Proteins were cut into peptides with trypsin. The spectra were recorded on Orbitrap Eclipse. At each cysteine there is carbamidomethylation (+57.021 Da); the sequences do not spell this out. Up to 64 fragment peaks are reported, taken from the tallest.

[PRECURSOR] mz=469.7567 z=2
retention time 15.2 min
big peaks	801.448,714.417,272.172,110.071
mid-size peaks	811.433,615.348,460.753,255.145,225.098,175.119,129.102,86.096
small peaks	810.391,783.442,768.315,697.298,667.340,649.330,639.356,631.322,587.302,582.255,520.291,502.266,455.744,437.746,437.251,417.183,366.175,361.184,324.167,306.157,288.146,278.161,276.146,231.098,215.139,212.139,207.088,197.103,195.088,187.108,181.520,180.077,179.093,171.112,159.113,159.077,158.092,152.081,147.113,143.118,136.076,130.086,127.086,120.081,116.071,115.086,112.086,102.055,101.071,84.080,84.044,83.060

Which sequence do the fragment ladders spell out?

From precursor m/z 469.7567 and charge 2+, the neutral mass comes to 937.499 Da.

Reading the y ions from the C-terminus, with water plus a proton (19.018) as the start:
y1 175.119: +156.101 = R
y2 272.172: +97.053 = P
y4 502.266: +230.094 = perhaps E + T, or M + V (order unknown)
y5 615.348: +113.082 = L/I
y6 714.417: +99.069 = V
y7 801.448: +87.031 = S
MH+ exceeds the last y ion by 137.06, corresponding to H

b ions, from the N-terminus, starting at a proton (1.007):
b2 225.098: +224.091 = perhaps H + S (order unknown)
b3 324.167: +99.069 = V
b4 437.251: +113.084 = L/I
b6 667.340: +230.089 = perhaps E + T, or M + V (order unknown)
Whole peptide (MH+, less water) minus the last b ion: 253.16 = perhaps P + R (order unknown)

Result: HSVL[gap 230.089]PR, incomplete where a mass is shown. Any L could be I.

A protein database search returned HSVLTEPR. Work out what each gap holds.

Gap 230.089 -> TE (230.090)
The whole peptide comes to 937.498 Da, against 937.499 measured.

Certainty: firm
Fragment matches:
ion	m/z
y1	175.12
y2	272.17
y4	502.27
y5	615.35
y6	714.42
y7	801.45
b2	225.10
b3	324.17
b4	437.25
b6	667.34
y1-NH3	158.09
y2-NH3	255.15
y7-H2O	783.44
b2-H2O	207.09
b3-H2O	306.16
b5-H2O	520.29
b6-H2O	649.33
a2	197.10
prec-H2O^2	460.75
SV-CO internal	159.11
SV internal	187.11
LT internal	215.14
TE internal	231.10
imm. E-H2O	84.04
imm. L/I	86.10
imm. E	102.06
imm. H	110.07
imm. R-NH3	112.09